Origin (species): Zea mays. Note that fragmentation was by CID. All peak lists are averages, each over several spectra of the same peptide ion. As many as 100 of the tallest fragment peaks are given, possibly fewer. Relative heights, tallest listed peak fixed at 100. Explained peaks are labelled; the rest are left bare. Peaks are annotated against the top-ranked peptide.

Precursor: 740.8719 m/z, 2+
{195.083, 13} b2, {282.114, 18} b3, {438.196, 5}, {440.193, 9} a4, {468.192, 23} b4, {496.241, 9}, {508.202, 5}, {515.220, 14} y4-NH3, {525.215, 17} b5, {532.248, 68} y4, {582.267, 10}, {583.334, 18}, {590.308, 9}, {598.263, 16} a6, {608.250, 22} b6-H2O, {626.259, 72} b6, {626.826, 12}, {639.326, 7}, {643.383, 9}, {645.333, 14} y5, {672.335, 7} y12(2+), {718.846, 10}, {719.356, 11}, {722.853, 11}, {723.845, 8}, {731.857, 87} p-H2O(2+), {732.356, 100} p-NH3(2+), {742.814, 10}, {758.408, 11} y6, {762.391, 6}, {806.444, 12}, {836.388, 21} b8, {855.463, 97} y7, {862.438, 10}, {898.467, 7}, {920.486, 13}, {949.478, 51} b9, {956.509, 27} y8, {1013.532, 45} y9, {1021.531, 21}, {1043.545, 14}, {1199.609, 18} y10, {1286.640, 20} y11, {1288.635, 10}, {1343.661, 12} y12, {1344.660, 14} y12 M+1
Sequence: HGSWGTPIIPMER (prob. 99%)
Modified residues: none
Monoisotopic mass: 1479.7293 Da
Share of listed intensity explained: 78%
Backbone bonds with an ion: 9 of 12
Residues whose order the peaks leave open: P10-R13